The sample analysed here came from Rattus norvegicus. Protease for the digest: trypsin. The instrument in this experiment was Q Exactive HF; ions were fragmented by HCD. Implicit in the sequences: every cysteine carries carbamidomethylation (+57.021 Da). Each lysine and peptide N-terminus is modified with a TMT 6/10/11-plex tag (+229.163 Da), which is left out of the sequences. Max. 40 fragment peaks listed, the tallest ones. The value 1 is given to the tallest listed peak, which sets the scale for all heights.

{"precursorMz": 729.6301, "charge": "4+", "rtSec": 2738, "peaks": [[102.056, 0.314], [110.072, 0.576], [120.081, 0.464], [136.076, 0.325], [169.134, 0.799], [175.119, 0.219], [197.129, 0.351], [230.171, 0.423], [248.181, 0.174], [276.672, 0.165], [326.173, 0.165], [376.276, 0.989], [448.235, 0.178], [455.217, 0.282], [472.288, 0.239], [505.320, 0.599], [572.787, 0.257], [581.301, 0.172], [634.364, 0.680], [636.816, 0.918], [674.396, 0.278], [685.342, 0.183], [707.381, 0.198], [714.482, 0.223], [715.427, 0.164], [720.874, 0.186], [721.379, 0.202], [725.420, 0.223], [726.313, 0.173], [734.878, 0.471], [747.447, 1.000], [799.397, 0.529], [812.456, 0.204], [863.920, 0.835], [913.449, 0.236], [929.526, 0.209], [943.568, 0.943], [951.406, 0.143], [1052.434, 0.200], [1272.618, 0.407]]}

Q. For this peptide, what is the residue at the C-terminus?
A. Residue: lysine (K).

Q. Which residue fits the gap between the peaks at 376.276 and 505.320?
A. Difference 129.044, in line with glutamate (E) (residue mass 129.043).

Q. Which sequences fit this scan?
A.
- VWAHYEEQPVEEVM(ox)PVLEEK 0.99

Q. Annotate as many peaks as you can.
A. y4 (747.447), y1 (376.276), y6 (943.568), b8(2+) (636.816), b12(2+) (863.920), internal PV-28 (169.134), y3 (634.364), y2 (505.320), imm(H) (110.072), b11(2+) (799.397), b10(2+) (734.878), intact tag (230.171), b8 (1272.618), internal PV (197.129), imm(Y) (136.076), imm(E) (102.056), internal PVEE (455.217), b7(2+) (572.787), y6(2+) (472.288), b13(2+) (913.449), b9(2+) (685.342), internal PVE (326.173)

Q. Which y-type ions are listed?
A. y1, y2, y3, y4 and y6.

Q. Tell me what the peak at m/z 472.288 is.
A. The annotation at m/z 472.288 is y6(2+), which stands for the last 6 residues (PVLEEK), charge 2+.

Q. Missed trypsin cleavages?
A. There are none.

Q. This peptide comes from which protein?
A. Staphylococcal nuclease domain-containing protein 1 (Snd1, Q66X93), residues 656 to 675.